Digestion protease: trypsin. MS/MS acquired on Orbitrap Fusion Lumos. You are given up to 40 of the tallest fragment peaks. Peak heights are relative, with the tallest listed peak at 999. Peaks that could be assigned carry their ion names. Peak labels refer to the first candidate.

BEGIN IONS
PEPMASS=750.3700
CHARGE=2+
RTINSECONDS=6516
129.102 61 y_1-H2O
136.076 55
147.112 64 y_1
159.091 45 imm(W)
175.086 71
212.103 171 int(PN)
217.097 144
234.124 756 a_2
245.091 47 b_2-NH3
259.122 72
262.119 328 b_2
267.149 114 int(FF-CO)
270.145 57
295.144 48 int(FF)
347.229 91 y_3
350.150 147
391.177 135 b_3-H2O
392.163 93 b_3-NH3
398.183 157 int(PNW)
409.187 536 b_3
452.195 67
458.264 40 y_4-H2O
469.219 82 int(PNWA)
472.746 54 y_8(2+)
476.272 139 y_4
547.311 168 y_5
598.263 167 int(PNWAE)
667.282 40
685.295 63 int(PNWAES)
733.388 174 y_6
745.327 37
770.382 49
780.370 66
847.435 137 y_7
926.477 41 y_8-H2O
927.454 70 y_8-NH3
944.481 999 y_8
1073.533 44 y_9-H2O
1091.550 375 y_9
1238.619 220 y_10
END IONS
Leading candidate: NFFFPNWAESLK
Confidence: 0.99
Mods: none
Molecular formula: C74H98N16O18
Error: +0.6 ppm
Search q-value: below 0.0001
Protein match: Uncharacterized protein (g.40565, A0A1B6EX97)
Location: 390-401
Observed mass: 1498.725 Da
Stretches of unproven order: N1-F2, S10-L11